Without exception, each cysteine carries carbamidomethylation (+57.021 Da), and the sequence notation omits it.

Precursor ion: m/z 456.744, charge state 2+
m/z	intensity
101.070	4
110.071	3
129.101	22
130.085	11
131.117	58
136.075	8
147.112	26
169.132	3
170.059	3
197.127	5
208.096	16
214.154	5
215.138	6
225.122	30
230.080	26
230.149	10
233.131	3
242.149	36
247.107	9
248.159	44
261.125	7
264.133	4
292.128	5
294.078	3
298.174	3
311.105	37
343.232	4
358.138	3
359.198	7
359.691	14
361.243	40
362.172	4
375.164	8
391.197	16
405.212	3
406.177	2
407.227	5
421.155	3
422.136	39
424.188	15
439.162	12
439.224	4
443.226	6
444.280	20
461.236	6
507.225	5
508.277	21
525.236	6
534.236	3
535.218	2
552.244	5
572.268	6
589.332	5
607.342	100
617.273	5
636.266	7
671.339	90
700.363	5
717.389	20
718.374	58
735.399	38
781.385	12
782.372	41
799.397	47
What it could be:
- IQYM[Oxidation]LTK	99%
Mods: oxidation on M4; Chemical formula: C41H69N9O12S; Calculated monoisotopic mass: 911.4786 Da; Share of listed intensity explained: 69%; Backbone bonds with an ion: 6 of 6; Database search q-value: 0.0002; Protein: 3-hydroxyacyl-CoA dehydrogenase, NAD-binding (Fjoh_4753, A5FAL7); Location: 784-790; Species: Flavobacterium johnsoniae; Neutral mass: 911.473 Da; Residues the ladder does not order: none
Matched peaks:
147.112  y1
248.159  y2
361.243  y3
508.277  y4
671.339  y5
799.397  y6
242.149  b2
405.212  b3
552.244  b4
129.101  y1-H2O
130.085  y1-NH3
230.149  y2-H2O
343.232  y3-H2O
444.280  y4-CH4SO
607.342  y5-CH4SO
735.399  y6-CH4SO
781.385  y6-H2O
782.372  y6-NH3
391.197  y6-H2O++
225.122  b2-NH3
534.236  b4-H2O
535.218  b4-NH3
214.154  a2
197.127  internal-LT-H2O
215.138  internal-LT
233.131  internal-M[Oxidation]L-CO
261.125  internal-M[Oxidation]L
264.133  internal-QY-CO
292.128  internal-QY
311.105  internal-YM[Oxidation]
362.172  internal-M[Oxidation]LT
424.188  internal-YM[Oxidation]L
439.162  internal-QYM[Oxidation]
525.236  internal-YM[Oxidation]LT
101.070  imm. Q
136.075  imm. Y

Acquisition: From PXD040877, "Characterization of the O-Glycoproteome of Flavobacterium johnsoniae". Origin (species): Flavobacterium johnsoniae UW101. Peptides were produced with trypsin as the protease. Measured on Orbitrap Fusion Lumos.